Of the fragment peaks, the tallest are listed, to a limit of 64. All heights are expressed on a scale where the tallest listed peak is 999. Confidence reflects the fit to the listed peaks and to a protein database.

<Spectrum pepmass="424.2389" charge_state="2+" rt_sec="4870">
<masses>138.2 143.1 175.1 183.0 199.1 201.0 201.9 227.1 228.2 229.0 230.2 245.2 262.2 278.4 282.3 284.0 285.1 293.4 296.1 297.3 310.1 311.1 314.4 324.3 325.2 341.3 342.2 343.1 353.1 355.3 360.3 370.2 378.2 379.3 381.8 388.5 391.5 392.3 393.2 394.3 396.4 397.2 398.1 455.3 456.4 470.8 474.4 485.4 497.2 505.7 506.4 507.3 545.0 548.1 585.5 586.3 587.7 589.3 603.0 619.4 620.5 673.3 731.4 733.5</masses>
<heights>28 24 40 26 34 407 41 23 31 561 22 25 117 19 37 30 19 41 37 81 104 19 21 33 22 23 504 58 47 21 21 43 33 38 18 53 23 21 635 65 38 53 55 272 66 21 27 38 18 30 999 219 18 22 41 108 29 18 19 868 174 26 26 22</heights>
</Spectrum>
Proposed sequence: DLILMSR [possible]; else DLLLMSR [possible]
Observed mass: 846.463 Da
Peak labels, assuming the first: 175.1 y1; 262.2 y2; 393.2 y3; 506.4 y4; 619.4 y5; 310.1 y5 2+; 229.0 b2; 342.2 b3; 455.3 b4; 586.3 b5; 673.3 b6; 324.3 b3-H2O; 201.0 a2; 394.3 y3 13C; 456.4 b4 13C; 507.3 y4 13C; 620.5 y5 13C

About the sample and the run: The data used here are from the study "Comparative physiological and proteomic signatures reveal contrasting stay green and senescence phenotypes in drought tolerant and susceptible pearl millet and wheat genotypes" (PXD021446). The study covers Triticum aestivum and [Pennisetum] glaucum subsp. monodii. SDS/phenol protein extraction, SDS-PAGE pre-fractionation, in-gel trypsin digestion; 1 µg peptides on EASY-Spray C18 50 cm column, 90 min gradient, nESI-MS/MS on LTQ Orbitrap Elite, top-20 CID data-dependent acquisition; NSAF label-free quantification. Experimental condition: extract: total protein, SDS-PAGE pre-fractionated, in-gel tryptic digest. Protein cleavage by trypsin. The peptide ions were fragmented by CID; the mass spectrometer was LTQ Orbitrap Elite. Fragments were measured at unit resolution, so match them within 0.5 m/z.